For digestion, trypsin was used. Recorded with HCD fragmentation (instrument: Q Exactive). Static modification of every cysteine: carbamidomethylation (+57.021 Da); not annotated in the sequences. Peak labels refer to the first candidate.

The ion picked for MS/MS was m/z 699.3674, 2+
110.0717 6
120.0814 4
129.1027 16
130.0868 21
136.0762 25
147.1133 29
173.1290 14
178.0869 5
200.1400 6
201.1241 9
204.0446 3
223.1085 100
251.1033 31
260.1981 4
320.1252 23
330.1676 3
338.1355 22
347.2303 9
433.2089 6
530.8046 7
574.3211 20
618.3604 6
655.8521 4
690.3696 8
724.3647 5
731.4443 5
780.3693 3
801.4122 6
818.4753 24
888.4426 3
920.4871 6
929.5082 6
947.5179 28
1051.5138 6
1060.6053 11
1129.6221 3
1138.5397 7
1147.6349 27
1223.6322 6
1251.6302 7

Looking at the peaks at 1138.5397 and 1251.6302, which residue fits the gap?
The step is 113.0905; leucine or isoleucine (L/I) has residue mass 113.0841 and matches it.

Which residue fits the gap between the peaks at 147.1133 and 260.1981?
A gap of 113.0848 fits leucine or isoleucine (L/I), residue mass 113.0841.

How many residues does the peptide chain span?
12 residues in total.

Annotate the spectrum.
y1 147.1133
y2 260.1981
y3 347.2303
y5 618.3604
y6 731.4443
y7 818.4753
y8 947.5179
y9 1060.6053
y9++ 530.8046
y10 1147.6349
y10++ 574.3211
y11++ 655.8521
b2 251.1033
b3 338.1355
b9 1051.5138
b10 1138.5397
b11 1251.6302
y1-H2O 129.1027
y1-NH3 130.0868
y8-H2O 929.5082
y10-H2O 1129.6221
b3-H2O 320.1252
b4-H2O 433.2089
a2 223.1085
a11 1223.6322
precursor-H2O++ 690.3696
internal SL-CO 173.1290
internal SL 201.1241
internal SLE 330.1676
imm. Y 136.0762

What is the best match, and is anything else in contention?
SYSLESIRDSIK (high)

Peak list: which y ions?
y1, y2, y3, y5, y6, y7, y8, y9, y10 and y11.

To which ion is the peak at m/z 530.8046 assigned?
m/z 530.8046 is assigned as y9++, that is, the last 9 residues (LESIRDSIK), charge 2+.

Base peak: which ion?
m/z 223.1085 represents a2, namely the first 2 residues (SY), charge 1+, minus CO.

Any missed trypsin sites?
1 skipped, after R8.